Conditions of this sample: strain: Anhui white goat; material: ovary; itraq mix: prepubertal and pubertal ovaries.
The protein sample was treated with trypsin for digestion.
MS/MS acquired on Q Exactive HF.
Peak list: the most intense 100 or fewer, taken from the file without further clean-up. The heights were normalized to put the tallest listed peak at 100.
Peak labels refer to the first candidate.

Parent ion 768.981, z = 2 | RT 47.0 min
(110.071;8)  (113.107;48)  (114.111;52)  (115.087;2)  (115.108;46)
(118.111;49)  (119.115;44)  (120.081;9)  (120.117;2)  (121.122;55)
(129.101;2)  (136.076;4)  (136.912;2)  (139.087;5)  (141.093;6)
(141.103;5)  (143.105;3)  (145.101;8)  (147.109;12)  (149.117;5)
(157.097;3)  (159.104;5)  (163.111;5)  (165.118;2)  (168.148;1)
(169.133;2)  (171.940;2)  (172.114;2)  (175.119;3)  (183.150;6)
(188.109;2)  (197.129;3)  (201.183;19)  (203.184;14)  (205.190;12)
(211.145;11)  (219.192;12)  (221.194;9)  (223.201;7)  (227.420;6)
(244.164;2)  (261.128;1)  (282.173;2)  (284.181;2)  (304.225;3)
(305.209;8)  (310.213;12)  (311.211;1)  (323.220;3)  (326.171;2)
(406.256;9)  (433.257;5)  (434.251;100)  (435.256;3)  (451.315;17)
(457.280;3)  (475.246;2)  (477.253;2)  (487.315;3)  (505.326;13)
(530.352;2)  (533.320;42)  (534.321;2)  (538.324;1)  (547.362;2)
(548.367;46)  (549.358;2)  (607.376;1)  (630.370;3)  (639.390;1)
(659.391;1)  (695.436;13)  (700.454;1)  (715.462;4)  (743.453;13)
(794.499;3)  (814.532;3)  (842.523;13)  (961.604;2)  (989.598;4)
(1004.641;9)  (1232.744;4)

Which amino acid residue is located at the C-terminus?
Residue: lysine (K).

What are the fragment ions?
mz,ion
434.251,b1
121.122,reporter ion
114.111,reporter ion
118.111,reporter ion
113.107,reporter ion
115.108,reporter ion
548.367,y2
119.115,reporter ion
533.320,b2
451.315,y1
505.326,a2
743.453,b4
695.436,y3
842.523,b5
310.213,internal VPL
406.256,a1
1004.641,y6
305.209,whole tag
715.462,a4
989.598,b6
630.370,b3
794.499,y4
814.532,a5
457.280,internal PLVF
197.129,internal VP
435.256,b1 isotope
534.321,b2 isotope
169.133,internal VP-CO
530.352,y2-H2O
120.117,reporter ion

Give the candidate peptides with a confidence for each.
(+304.21)-EVPLVFPK(+304.21) (confidence 99%)

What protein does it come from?
Acyl-CoA thioesterase 9 (ACOT9, A0A452FW63), residues 402 to 409.

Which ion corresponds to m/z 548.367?
The annotation at m/z 548.367 is y2, which stands for the last 2 residues (PK), charge 1+.

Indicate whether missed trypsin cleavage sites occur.
Zero.

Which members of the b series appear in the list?
b1, b2, b3, b4, b5 and b6.